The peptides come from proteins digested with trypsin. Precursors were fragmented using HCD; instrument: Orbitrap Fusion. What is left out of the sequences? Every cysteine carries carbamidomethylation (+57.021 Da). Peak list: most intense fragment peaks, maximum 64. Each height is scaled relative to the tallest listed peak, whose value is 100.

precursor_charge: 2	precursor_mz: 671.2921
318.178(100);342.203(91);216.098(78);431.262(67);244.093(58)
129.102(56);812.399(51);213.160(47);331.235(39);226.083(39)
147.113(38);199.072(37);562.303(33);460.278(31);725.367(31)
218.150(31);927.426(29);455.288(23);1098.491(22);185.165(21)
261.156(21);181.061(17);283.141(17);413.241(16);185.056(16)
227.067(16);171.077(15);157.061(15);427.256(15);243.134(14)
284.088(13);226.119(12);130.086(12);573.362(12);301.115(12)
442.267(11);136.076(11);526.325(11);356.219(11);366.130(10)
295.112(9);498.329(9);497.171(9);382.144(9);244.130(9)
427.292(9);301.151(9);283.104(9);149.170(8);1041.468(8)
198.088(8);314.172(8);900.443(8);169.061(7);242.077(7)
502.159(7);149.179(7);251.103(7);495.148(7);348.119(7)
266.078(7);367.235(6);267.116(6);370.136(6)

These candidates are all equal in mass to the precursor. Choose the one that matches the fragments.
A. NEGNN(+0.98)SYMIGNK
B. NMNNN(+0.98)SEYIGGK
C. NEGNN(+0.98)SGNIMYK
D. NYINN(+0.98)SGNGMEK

A fits best. Count of matched b and y ions: 12 for A, 2 for B, 8 for C and 1 for D.

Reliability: 98%
Annotated peaks: y1 at 147.113, y2 at 261.156, y3 at 318.178, y4 at 431.262, y5 at 562.303, y6 at 725.367, y7 at 812.399, y8 at 927.426, y9 at 1041.468, y10 at 1098.491, b2 at 244.093, b3 at 301.115, y1-H2O at 129.102, y1-NH3 at 130.086, y2-NH3 at 244.130, y3-NH3 at 301.151, b2-H2O at 226.083, b2-NH3 at 227.067, b3-H2O at 283.104, b3-NH3 at 284.088, a2 at 216.098, int SY at 251.103, int YM-CO at 267.116, int YM at 295.112, int N(+0.98)SY-H2O at 348.119, int N(+0.98)SY at 366.130, int SYM at 382.144, int N(+0.98)SYM at 497.171, imm Y at 136.076